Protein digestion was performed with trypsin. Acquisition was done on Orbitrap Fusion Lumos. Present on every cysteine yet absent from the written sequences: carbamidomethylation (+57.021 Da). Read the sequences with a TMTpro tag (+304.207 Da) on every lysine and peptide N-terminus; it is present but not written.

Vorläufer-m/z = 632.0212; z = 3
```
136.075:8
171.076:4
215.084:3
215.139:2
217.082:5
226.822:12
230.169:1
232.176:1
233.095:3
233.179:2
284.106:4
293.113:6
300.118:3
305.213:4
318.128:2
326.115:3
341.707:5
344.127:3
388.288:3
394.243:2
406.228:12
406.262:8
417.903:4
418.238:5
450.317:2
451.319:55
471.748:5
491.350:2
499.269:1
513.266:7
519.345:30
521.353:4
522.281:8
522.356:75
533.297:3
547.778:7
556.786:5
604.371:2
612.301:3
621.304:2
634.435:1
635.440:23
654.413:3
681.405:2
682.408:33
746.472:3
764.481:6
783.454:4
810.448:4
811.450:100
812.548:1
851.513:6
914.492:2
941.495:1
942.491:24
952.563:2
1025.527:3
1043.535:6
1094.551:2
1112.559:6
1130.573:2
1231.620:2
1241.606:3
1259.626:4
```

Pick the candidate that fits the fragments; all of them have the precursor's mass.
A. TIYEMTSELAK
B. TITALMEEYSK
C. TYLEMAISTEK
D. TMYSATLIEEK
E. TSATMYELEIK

A: TIYEMTSELAK.

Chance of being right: 99%
Fragment matches:
ion	m/z
y1	451.32
y2	522.36
y3	635.44
y4	764.48
y5	851.51
y6	952.56
b1	406.26
b2	519.35
b3	682.41
b4	811.45
b5	942.49
b6	1043.54
b7	1130.57
y4-H2O	746.47
y7-H2O²⁺	533.30
b6-H2O	1025.53
b7-H2O	1112.56
b8-H2O	1241.61
a2	491.35
a3	654.41
a4	783.45
a5	914.49
int. MT-H2O	215.08
int. SE	217.08
int. MT	233.10
int. YE	293.11
int. TSE-H2O	300.12
int. TSE	318.13
immonium Y	136.08
cleaved tag	305.21